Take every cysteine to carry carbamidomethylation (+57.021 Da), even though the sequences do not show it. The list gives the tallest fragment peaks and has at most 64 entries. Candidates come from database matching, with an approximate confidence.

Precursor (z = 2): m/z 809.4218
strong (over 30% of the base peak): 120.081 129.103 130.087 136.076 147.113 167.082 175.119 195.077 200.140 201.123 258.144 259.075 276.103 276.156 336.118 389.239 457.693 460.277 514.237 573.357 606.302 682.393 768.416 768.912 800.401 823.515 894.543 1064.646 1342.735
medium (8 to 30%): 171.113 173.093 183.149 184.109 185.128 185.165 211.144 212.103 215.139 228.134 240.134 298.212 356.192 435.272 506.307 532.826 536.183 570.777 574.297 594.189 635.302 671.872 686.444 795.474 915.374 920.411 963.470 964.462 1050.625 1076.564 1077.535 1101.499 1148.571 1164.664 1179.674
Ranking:
1. QM[Oxidation]YDGIAHLIALEK (confidence 99%)
Elemental formula: C72H116N18O22S
Monoisotopic mass: 1616.8232 Da
Intensity explained: 56%
Bonds covered: 10 of 13
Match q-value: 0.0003
Protein: Probable arginine kinase F46H5.3 (F46H5.3, Q10454)
Organism: Caenorhabditis elegans
Neutral mass: 1616.829 Da
Identified fragments: y1-H2O+ (129.103) | y1-NH3+ (130.087) | imm Y (136.076) | y1+ (147.113) | internal GI (171.113) | internal IA (185.128) | b2-CH4SO+ (212.103) | y2-H2O+ (258.144) | b2-NH3+ (259.075) | b2+ (276.103) | y2+ (276.156) | internal LIA (298.212) | internal YDG (336.118) | y3+ (389.239) | internal IAHL (435.272) | b8-H2O++ (457.693) | y4+ (460.277) | b9-H2O++ (514.237) | y10++ (532.826) | b4-H2O+ (536.183) | b10-H2O++ (570.777) | y5+ (573.357) | b5-NH3+ (594.189) | b11-H2O++ (606.302) | y12++ (671.872) | y6+ (686.444) | y8+ (894.543) | b8-NH3+ (915.374) | y10+ (1064.646) | y11+ (1179.674) | y12+ (1342.735)

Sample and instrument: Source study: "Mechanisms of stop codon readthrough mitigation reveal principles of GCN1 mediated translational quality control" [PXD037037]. The study covers Caenorhabditis elegans and Homo sapiens. The protease here was trypsin. Mass spectrometer: Q Exactive HF. Fragmentation method: HCD.